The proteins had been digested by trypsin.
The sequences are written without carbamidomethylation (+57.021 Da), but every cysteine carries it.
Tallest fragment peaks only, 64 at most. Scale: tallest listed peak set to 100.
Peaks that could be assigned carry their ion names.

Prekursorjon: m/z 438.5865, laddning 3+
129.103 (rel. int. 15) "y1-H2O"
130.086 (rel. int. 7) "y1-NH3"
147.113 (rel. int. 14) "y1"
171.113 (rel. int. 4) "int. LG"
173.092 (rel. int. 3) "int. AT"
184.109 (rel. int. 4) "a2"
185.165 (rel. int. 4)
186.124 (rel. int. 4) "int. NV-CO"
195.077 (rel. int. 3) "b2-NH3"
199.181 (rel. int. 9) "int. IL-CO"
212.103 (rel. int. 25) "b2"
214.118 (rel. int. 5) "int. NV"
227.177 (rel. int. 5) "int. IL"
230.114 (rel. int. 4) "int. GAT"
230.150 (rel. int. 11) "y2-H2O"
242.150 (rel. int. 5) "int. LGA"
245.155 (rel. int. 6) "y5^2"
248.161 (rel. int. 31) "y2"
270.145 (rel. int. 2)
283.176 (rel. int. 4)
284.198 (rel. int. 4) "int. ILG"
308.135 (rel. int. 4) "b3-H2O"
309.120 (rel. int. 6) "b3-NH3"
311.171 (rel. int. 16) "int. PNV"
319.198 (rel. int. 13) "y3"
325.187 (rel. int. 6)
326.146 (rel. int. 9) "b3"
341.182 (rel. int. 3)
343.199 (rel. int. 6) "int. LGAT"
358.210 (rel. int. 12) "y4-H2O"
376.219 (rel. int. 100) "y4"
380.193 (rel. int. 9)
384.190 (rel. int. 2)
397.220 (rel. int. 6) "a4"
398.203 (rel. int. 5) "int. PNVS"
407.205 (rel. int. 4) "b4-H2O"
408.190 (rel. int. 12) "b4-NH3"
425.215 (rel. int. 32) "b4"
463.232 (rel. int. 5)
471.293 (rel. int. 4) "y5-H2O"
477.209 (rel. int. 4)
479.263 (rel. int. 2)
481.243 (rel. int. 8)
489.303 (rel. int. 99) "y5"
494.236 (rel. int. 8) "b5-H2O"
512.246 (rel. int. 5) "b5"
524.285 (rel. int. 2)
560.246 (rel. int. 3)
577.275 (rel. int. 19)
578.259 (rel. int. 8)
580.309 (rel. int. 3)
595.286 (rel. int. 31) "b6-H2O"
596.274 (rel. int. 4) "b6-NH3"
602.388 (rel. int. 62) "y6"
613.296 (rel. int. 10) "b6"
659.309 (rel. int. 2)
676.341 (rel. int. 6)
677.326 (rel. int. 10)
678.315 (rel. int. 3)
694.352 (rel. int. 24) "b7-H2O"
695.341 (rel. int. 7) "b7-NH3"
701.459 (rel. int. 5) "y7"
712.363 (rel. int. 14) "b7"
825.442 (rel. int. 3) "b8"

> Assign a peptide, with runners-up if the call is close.
1. NPNVSTVILGATK (99%)

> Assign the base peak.
At m/z 376.219: y4, corresponding to the last 4 residues (GATK), charge 1+.

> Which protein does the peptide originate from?
NADP-dependent oxidoreductase domain-containing protein (SMACR_00541, A0A8S8ZX50), residues 348 to 360.